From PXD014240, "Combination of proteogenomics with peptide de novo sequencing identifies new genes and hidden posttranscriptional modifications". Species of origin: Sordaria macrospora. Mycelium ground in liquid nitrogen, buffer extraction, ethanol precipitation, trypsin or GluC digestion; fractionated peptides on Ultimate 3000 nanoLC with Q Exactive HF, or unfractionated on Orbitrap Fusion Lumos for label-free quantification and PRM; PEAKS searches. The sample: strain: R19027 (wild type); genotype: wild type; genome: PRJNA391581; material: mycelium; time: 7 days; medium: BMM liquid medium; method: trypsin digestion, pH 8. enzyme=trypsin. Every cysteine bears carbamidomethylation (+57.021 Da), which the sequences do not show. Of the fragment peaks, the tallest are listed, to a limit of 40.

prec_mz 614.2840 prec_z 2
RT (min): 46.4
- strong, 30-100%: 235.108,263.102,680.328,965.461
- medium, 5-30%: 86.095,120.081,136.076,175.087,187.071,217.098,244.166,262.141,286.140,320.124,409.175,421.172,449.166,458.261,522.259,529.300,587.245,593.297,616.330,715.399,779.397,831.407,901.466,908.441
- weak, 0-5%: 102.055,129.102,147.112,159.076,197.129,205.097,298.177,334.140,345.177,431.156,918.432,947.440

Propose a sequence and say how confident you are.
* DFGEVSALM[Oxidation]DK [very high, 99%]

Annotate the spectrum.
- a2, 235.11
- y6, 680.33
- y9, 965.46
- b2, 263.10
- y7, 779.40
- y9-CH4SO, 901.47
- y6-CH4SO, 616.33
- b3, 320.12
- y7-CH4SO, 715.40
- F immonium, 120.08
- GE internal, 187.07
- y3, 409.18
- b4, 449.17
- L/I immonium, 86.10
- y5, 593.30
- y4, 522.26
- y8, 908.44
- GEV internal, 286.14
- y2, 262.14
- y4-CH4SO, 458.26
- a4, 421.17
- y5-CH4SO, 529.30
- y1, 147.11
- y1-H2O, 129.10
- y3-CH4SO, 345.18
- FGE internal, 334.14
- b4-H2O, 431.16
- SA internal, 159.08
- E immonium, 102.06
- FG internal, 205.10